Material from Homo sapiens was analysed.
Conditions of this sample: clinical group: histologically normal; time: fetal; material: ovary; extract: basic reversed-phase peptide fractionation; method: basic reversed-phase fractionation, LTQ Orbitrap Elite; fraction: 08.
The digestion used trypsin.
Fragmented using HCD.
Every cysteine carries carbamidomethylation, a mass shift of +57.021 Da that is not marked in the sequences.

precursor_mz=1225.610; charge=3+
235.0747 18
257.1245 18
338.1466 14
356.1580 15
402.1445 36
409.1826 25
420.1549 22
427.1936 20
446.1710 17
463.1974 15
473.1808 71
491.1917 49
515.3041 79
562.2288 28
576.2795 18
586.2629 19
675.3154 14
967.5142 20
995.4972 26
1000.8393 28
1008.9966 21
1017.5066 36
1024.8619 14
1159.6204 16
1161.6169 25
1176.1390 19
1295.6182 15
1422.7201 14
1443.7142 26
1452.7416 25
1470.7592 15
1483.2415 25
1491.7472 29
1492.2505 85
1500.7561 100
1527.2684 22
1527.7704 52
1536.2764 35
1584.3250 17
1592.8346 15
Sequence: SM(ox)GGAAIAPPTSLVEKDKELPRDFPYEEDSRPR [90%]
Modifications: oxidation on M2
Calculated monoisotopic mass: 3673.8046 Da
Backbone bonds with an ion: 7 of 32
Species: Homo sapiens
Peak assignments: 235.07: b2, 257.12: int. GGAA, 356.16: b5-CH4SO, 402.14: b5-H2O, 420.15: b5, 427.19: b6-CH4SO, 463.20: a6, 473.18: b6-H2O, 491.19: b6, 515.30: y4, 586.26: b7-H2O, 675.32: b8, 1009.00: y16-NH3^2, 1017.51: y16^2, 1443.71: y24-NH3^2, 1491.75: y25-H2O^2, 1492.25: y25-NH3^2, 1500.76: y25^2, 1527.27: y26-H2O^2, 1527.77: y26-NH3^2, 1536.28: y26^2